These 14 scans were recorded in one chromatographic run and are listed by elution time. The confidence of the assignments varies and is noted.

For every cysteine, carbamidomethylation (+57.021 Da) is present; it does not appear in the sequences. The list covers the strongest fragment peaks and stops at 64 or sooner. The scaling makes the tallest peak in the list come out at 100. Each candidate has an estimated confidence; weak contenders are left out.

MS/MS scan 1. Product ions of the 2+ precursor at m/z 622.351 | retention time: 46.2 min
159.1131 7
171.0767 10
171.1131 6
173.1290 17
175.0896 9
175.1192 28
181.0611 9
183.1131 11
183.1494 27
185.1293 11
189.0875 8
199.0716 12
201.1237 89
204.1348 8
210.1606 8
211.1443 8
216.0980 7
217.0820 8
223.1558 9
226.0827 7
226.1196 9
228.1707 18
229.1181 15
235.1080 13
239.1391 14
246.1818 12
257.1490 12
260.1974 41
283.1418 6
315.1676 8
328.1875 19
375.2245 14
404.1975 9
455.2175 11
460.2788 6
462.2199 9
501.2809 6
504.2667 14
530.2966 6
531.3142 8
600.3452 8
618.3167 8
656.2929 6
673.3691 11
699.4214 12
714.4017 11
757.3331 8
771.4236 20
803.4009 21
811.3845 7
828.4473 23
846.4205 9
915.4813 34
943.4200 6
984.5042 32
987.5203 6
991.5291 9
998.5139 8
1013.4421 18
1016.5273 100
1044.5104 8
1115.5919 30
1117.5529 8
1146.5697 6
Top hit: KVTSGGPVE[+14.0157]DLK, low or KVTSGGPVED[+14.0157]LK, very low
Localization is not certain.
Neutral mass: 1242.687 Da
Identified fragments under the best match:
* 260.20 = y2
* 375.22 = y3
* 714.40 = y6
* 771.42 = y7
* 828.45 = y8
* 915.48 = y9
* 1016.53 = y10
* 1115.59 = y11
* 228.17 = b2
* 530.30 = b6
* 984.50 = b10
* 998.51 = y10-H2O
* 210.16 = b2-H2O
* 211.14 = b2-NH3
* 455.22 = internal PVE[+14.0157]D

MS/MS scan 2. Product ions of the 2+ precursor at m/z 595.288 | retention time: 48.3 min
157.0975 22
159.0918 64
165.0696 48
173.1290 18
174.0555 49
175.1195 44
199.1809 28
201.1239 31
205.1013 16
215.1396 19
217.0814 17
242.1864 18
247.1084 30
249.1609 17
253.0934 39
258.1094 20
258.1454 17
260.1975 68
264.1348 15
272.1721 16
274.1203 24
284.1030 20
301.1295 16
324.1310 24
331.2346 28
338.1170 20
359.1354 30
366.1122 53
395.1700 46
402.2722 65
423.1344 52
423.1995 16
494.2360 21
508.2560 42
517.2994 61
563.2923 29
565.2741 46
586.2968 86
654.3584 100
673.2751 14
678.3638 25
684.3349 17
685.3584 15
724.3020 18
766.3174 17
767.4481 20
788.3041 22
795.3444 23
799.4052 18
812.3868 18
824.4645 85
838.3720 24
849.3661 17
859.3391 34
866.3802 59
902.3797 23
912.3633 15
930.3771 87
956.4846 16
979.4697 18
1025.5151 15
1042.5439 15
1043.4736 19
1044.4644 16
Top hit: M[+15.9949]W[+31.9898]GLHDAAIK, high
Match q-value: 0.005
Neutral mass: 1188.561 Da
Identified fragments:
* 260.20 = y2
* 331.23 = y3
* 402.27 = y4
* 517.30 = y5
* 654.36 = y6
* 767.45 = y7
* 824.46 = y8
* 366.11 = b2
* 423.13 = b3
* 673.28 = b5
* 788.30 = b6
* 859.34 = b7
* 930.38 = b8
* 1043.47 = b9
* 242.19 = y2-H2O
* 1025.52 = y9-NH3
* 359.14 = b3-CH4SO
* 724.30 = b6-CH4SO
* 795.34 = b7-CH4SO
* 866.38 = b8-CH4SO
* 912.36 = b8-H2O
* 979.47 = b9-CH4SO
* 338.12 = a2
* 902.38 = a8
* 563.29 = parent-CH4SO^2
* 253.09 = internal HD
* 258.11 = internal DAA
* 324.13 = internal HDA
* 395.17 = internal HDAA
* 423.20 = internal GLHD
* 159.09 = immonium W

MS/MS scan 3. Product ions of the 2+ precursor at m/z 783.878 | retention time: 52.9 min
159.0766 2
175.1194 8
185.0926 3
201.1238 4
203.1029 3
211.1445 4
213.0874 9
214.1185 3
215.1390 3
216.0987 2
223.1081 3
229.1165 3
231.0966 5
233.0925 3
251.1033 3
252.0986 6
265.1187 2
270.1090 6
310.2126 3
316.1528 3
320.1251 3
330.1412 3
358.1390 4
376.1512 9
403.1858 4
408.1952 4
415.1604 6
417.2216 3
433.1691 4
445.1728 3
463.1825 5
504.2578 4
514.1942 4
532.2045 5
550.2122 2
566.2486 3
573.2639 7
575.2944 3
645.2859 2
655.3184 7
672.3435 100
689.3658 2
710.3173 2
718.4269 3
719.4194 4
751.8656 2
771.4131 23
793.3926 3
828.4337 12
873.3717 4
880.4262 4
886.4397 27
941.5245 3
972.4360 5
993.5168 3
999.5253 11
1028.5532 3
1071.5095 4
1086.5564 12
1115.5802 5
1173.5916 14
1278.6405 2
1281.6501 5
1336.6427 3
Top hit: ETYSSLGVPAN[+0.9840]SNAR, very low or ETYSSLGVPANSN[+0.9840]AR, very low
Localization is not certain.
Neutral mass: 1565.741 Da
Identified fragments under the best match:
* 175.12 = y1
* 886.44 = y9
* 999.53 = y10
* 1086.56 = y11
* 1173.59 = y12
* 1336.64 = y13
* 231.10 = b2
* 213.09 = b2-H2O
* 376.15 = b3-H2O
* 463.18 = b4-H2O
* 550.21 = b5-H2O
* 203.10 = a2

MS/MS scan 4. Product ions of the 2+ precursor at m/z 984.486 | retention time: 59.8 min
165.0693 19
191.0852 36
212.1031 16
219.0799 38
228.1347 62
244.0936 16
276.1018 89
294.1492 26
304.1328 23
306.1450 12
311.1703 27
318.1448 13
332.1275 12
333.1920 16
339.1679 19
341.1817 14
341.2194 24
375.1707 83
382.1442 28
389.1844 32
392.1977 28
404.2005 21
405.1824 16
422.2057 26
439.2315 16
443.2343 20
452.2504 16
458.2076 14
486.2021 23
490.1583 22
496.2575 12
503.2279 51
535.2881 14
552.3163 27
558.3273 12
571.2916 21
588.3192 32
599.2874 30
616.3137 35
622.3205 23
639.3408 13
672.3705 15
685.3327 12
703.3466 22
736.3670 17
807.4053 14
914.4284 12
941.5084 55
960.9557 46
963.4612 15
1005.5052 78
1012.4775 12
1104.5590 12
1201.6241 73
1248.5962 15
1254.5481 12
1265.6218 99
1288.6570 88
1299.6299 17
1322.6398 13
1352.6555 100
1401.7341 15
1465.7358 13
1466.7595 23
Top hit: AGVM[+15.9949]QISPYPTSNTVQMK, high
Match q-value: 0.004
Neutral mass: 1966.957 Da
Identified fragments:
* 807.41 = y7
* 1005.51 = y9
* 1265.62 = y11
* 1352.66 = y12
* 1465.74 = y13
* 228.13 = b3
* 375.17 = b4
* 503.23 = b5
* 616.31 = b6
* 703.35 = b7
* 963.46 = b9
* 1248.60 = b12
* 389.18 = y3-NH3
* 588.32 = y5-H2O
* 311.17 = b4-CH4SO
* 439.23 = b5-CH4SO
* 486.20 = b5-NH3
* 552.32 = b6-CH4SO
* 599.29 = b6-NH3
* 685.33 = b7-H2O
* 304.13 = internal GVM[+15.9949]

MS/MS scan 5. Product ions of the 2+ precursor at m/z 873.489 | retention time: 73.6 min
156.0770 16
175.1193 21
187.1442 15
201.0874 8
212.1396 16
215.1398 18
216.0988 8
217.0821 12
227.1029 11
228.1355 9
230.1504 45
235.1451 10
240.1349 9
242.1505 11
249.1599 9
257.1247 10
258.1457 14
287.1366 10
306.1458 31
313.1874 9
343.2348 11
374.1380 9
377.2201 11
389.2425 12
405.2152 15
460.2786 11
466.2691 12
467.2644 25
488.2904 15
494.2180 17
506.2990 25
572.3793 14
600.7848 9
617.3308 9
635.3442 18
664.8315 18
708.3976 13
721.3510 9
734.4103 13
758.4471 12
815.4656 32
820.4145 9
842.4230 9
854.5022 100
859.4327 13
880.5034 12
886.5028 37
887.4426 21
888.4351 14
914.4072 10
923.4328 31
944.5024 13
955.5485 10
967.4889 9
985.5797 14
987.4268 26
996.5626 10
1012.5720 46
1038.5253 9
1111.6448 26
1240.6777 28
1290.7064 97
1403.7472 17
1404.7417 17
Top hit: LTKYEVGTPP[+15.9949]ALALEK, very low or LTKYEVGTP[+15.9949]PALALEK, very low
Localization is not certain.
Neutral mass: 1744.963 Da
Identified fragments under the best match:
* 389.24 = y3
* 460.28 = y4
* 854.50 = y8
* 955.55 = y9
* 1012.57 = y10
* 1111.64 = y11
* 1240.68 = y12
* 1403.75 = y13
* 215.14 = b2
* 343.23 = b3
* 506.30 = b4
* 635.34 = b5
* 734.41 = b6
* 258.15 = y2-H2O
* 488.29 = b4-H2O
* 617.33 = b5-H2O
* 187.14 = a2
* 466.27 = internal PP[+15.9949]ALA
* 1404.74 = y13 iso1

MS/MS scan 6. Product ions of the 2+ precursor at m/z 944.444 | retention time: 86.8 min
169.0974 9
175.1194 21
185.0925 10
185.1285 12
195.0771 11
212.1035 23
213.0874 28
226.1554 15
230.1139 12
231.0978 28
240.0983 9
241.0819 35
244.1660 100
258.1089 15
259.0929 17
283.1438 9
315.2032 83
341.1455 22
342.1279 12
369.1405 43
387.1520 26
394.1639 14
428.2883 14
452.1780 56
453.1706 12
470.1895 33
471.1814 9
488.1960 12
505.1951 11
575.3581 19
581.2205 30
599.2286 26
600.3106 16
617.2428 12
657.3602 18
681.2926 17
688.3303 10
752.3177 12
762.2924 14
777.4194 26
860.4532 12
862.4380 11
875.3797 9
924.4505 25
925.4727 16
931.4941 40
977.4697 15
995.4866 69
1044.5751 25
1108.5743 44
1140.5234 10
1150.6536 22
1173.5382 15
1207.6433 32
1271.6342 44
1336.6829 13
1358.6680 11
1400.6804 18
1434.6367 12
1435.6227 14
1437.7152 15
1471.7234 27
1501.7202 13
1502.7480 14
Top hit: unassigned
Neutral mass: 1886.873 Da

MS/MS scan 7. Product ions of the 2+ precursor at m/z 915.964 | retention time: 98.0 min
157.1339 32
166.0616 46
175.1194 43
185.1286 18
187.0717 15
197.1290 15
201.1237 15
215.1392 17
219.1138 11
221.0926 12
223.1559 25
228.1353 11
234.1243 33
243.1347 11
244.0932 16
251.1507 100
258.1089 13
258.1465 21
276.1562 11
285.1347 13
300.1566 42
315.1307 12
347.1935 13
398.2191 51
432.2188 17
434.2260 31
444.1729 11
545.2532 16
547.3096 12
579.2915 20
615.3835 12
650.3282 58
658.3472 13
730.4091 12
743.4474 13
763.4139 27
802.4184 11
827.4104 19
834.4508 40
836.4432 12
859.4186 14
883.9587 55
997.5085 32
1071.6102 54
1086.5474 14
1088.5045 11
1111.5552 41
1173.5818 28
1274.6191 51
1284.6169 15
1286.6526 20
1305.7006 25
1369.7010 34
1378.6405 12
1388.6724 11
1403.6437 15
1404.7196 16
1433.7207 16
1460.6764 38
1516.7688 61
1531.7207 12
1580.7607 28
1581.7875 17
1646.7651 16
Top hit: none found
Neutral mass: 1829.913 Da

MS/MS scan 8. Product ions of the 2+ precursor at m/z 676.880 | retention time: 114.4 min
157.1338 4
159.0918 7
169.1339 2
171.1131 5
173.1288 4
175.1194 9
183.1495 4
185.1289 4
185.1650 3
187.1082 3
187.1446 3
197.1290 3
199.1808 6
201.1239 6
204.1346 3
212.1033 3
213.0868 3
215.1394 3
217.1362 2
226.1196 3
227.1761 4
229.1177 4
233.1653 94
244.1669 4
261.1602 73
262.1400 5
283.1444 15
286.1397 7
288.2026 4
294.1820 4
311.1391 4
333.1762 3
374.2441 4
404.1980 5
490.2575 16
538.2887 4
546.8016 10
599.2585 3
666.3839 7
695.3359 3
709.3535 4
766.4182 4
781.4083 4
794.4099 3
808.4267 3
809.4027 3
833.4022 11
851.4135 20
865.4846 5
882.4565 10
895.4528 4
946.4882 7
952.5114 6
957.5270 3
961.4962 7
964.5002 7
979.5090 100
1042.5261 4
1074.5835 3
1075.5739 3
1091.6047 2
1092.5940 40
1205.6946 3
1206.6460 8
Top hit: FILPTDVVLADK and a sodium ion in place of a proton (+21.982 Da), position not fixed by the fragments, high
Neutral mass: 1351.745 Da
Identified fragments:
* 262.14 = y2
* 333.18 = y3
* 781.41 = y7
* 882.46 = y8
* 979.51 = y9
* 490.26 = y9^2
* 1092.59 = y10
* 546.80 = y10^2
* 261.16 = b2
* 374.24 = b3
* 709.35 = b6
* 808.43 = b7
* 1091.60 = b10
* 1206.65 = b11
* 961.50 = y9-H2O
* 1074.58 = y10-H2O
* 1075.57 = y10-NH3
* 538.29 = y10-NH3^2
* 233.17 = a2
* 157.13 = internal LA-CO
* 185.13 = internal LA
* 199.18 = internal IL-CO
* 227.18 = internal IL

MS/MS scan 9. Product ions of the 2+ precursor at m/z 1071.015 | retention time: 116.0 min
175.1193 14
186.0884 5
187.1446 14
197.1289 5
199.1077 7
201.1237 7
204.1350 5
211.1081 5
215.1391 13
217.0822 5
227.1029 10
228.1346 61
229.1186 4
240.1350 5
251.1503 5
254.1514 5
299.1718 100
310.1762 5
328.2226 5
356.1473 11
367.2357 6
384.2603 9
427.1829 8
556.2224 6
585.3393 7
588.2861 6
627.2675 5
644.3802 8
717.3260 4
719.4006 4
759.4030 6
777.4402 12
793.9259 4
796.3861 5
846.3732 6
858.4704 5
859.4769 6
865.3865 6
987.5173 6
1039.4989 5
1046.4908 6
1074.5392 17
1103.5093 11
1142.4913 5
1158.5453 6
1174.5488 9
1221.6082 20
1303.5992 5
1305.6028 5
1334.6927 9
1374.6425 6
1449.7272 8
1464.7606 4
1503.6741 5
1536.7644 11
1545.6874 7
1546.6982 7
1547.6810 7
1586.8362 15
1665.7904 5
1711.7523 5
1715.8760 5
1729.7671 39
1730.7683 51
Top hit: unknown
Neutral mass: 2140.015 Da

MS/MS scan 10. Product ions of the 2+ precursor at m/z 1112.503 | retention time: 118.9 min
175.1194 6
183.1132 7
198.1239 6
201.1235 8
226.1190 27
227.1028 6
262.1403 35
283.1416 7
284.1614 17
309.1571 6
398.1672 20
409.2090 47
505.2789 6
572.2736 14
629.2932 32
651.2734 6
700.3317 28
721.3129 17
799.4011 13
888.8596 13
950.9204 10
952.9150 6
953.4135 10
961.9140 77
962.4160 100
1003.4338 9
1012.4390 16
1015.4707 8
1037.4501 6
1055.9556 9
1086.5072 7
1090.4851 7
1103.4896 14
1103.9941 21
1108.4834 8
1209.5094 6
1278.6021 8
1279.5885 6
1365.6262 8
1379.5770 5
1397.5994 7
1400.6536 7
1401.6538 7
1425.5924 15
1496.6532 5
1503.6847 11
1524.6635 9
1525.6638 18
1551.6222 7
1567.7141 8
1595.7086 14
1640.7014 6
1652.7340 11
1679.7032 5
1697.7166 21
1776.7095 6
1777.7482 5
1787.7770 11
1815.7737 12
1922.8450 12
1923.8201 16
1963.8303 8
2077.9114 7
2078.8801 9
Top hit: LSTPQGDCSGLASEVAGYFDK + a sodium ion in place of a proton (+21.982 Da) (site open), high
Neutral mass: 2222.991 Da
Identified fragments:
* 262.14 = y2
* 409.21 = y3
* 572.27 = y4
* 629.29 = y5
* 700.33 = y6
* 799.40 = y7
* 1015.47 = y9
* 1086.51 = y10
* 1503.68 = y14
* 1640.70 = y15
* 1697.72 = y16
* 1922.85 = y18
* 961.91 = y18^2
* 1012.44 = y19^2
* 1055.96 = y20^2
* 201.12 = b2
* 721.31 = b7
* 1209.51 = b12
* 1425.59 = b14
* 1524.66 = b15
* 1595.71 = b16
* 1652.73 = b17
* 1815.77 = b18
* 1679.70 = y16-H2O
* 952.92 = y18-H2O^2
* 953.41 = y18-NH3^2
* 1003.43 = y19-H2O^2
* 183.11 = b2-H2O
* 284.16 = b3-H2O
* 1397.60 = a14
* 1567.71 = a16
* 1103.49 = parent-H2O^2
* 1103.99 = parent-NH3^2
* 198.12 = internal PQ-CO
* 226.12 = internal PQ
* 283.14 = internal PQG
* 962.42 = y18^2 iso1

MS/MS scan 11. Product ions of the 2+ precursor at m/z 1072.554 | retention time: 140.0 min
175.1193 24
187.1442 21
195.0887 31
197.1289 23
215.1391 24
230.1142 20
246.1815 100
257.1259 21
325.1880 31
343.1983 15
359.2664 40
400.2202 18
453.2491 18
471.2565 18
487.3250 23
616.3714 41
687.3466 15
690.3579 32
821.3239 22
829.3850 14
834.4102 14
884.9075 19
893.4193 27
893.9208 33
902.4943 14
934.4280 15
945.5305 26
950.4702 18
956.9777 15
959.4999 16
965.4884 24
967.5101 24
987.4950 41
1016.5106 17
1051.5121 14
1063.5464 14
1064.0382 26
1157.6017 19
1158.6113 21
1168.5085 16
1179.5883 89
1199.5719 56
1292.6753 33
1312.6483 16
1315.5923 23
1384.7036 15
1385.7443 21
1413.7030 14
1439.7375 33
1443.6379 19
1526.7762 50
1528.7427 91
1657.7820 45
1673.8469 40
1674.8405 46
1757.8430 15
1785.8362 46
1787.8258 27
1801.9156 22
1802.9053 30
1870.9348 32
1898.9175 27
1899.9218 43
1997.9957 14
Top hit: LTQGAFSFLPDLTDEQIVK + a sodium ion in place of a proton (+21.982 Da) (site open), high
Neutral mass: 2143.093 Da
Identified fragments:
* 246.18 = y2
* 359.27 = y3
* 487.33 = y4
* 616.37 = y5
* 945.53 = y8
* 1179.59 = y10
* 1292.68 = y11
* 1439.74 = y12
* 1526.78 = y13
* 1673.85 = y14
* 1801.92 = y16
* 965.49 = y17^2
* 215.14 = b2
* 343.20 = b3
* 400.22 = b4
* 471.26 = b5
* 1199.57 = b11
* 1312.65 = b12
* 1413.70 = b13
* 1528.74 = b14
* 1657.78 = b15
* 1785.84 = b16
* 1898.92 = b17
* 1998.00 = b18
* 956.98 = y17-NH3^2
* 197.13 = b2-H2O
* 325.19 = b3-H2O
* 453.25 = b5-H2O
* 687.35 = b7-H2O
* 834.41 = b8-H2O
* 187.14 = a2
* 1757.84 = a16
* 1870.93 = a17
* 1063.55 = parent-H2O^2
* 1064.04 = parent-NH3^2
* 230.11 = internal TQ
* 257.13 = internal QGA
* 1674.84 = y14 iso1
* 1802.91 = y16 iso1
* 1899.92 = b17 iso1

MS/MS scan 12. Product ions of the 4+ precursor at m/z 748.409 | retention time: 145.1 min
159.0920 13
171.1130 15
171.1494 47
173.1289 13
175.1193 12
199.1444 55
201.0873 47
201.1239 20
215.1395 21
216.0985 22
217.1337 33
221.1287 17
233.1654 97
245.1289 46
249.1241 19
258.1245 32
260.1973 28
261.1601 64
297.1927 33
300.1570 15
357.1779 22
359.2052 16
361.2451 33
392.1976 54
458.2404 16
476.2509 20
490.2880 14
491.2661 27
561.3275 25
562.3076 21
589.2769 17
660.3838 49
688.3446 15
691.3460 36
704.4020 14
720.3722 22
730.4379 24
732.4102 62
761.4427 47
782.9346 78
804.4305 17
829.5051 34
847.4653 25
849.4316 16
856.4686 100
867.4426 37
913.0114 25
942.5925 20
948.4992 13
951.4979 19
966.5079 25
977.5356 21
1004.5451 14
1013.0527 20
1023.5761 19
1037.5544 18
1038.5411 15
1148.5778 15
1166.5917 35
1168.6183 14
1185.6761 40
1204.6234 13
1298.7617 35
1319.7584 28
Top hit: FLSQPFFVAEIFTGSPGK[+14.0157]YVSLAETIK, high
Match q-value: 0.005
Neutral mass: 2989.607 Da
Identified fragments:
* 260.20 = y2
* 361.25 = y3
* 490.29 = y4
* 561.33 = y5
* 761.44 = y7
* 1023.58 = y9
* 1319.76 = y12
* 660.38 = y12^2
* 732.41 = y14^2
* 782.93 = y15^2
* 856.47 = y16^2
* 913.01 = y17^2
* 977.54 = y18^2
* 1013.05 = y19^2
* 261.16 = b2
* 476.25 = b4
* 720.37 = b6
* 867.44 = b7
* 966.51 = b8
* 1037.55 = b9
* 1166.59 = b10
* 847.47 = y16-H2O^2
* 1004.55 = y19-NH3^2
* 458.24 = b4-H2O
* 849.43 = b7-H2O
* 1148.58 = b10-H2O
* 233.17 = a2
* 171.11 = internal VA
* 173.13 = internal LS-CO
* 201.09 = internal AE
* 201.12 = internal LS
* 215.14 = internal TI
* 216.10 = internal SQ
* 217.13 = internal PF-CO
* 221.13 = internal FT-CO
* 245.13 = internal PF
* 249.12 = internal FT
* 297.19 = internal PGK[+14.0157]
* 300.16 = internal VAE
* 392.20 = internal PFF
* 491.27 = internal PFFV
* 562.31 = internal PFFVA
* 691.35 = internal PFFVAE

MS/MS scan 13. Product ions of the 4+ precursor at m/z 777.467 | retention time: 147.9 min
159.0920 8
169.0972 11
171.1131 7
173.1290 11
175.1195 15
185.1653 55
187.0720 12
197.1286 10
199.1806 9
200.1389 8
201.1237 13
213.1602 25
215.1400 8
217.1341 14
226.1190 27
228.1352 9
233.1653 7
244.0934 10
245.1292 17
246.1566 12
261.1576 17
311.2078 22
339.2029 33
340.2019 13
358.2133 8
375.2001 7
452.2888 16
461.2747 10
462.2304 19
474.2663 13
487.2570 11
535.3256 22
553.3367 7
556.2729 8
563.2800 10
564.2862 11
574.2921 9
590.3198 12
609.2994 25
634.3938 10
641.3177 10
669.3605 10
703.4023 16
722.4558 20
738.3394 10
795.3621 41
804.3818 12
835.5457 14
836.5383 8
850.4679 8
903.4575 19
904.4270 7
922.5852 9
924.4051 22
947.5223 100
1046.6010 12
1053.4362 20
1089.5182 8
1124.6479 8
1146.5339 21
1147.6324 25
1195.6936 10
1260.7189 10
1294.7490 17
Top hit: VIPNKLLGVLSMAAVPAGLITVPFIESINK at M+2, moderate or VIPN[+0.9840]KLLGVLSMAAVPAGLITVPFIESINK at M+1, very low
The 1 Da shift has two readings: isotope or deamidation.
Neutral mass: 3105.839 Da (M+2 peak)
Identified fragments under the best match:
* 261.16 = y2
* 461.27 = y4
* 590.32 = y5
* 703.40 = y6
* 850.47 = y7
* 947.52 = y8
* 474.27 = y8^2
* 1046.60 = y9
* 1147.63 = y10
* 1260.72 = y11
* 213.16 = b2
* 835.55 = b8
* 535.33 = b5-NH3
* 185.17 = a2
* 226.12 = internal PAG
* 339.20 = internal AAVP
* 340.20 = internal PNK
* 358.21 = internal PFI
* 452.29 = internal PAGLI
* 487.26 = internal PFIE
* 553.34 = internal PAGLIT
* 574.29 = internal PFIES

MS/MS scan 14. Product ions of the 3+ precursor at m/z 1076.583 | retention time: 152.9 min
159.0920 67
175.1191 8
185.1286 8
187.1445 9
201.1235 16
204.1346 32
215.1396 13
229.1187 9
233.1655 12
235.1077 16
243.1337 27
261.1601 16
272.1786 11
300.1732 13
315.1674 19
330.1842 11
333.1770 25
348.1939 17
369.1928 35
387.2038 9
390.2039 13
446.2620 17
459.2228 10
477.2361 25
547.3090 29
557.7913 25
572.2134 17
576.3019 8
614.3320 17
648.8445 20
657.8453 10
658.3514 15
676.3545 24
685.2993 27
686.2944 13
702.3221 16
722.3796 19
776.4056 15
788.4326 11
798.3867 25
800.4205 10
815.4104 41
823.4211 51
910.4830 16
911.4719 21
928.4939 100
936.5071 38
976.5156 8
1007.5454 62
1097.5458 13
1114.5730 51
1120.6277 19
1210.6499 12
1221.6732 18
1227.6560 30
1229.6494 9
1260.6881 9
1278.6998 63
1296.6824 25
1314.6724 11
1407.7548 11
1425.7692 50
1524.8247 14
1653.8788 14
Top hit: unassigned
Neutral mass: 3226.727 Da

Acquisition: The sample was digested using trypsin. The experiment used Q Exactive as its mass spectrometer.